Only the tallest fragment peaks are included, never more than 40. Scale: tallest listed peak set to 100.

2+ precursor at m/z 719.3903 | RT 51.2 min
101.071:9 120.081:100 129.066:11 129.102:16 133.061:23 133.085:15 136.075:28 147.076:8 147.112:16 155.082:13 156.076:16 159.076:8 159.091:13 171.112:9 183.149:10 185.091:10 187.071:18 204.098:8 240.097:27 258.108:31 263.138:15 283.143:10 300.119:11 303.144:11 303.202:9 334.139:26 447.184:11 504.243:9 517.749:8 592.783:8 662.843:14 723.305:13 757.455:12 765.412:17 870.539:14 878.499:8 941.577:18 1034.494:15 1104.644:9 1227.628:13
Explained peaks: Imm-F (120.081), Imm-Y (136.075), b_3 (334.139), b_2 (187.071), y_9 (941.577), y_1 (147.112), y_1-H2O (129.102), y_8 (870.539), y_7 (757.455), y_10 (1104.644), a_2 (159.076)
Putative peptide: DAFYALNVNGILK - 99%
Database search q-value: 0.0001
Measured neutral mass: 1436.766 Da
Order taken from the database: D1-A2, N7-L12

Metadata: The sample comes from Arabidopsis thaliana. Conditions of this sample: material: anthers; time: flower stage 12-15; genotype: QQS overexpression (35S:QQS-Flag); extract: anti-FLAG immunoprecipitation. enzyme=trypsin. Instrument used: LTQ. Fragmentation used: HCD.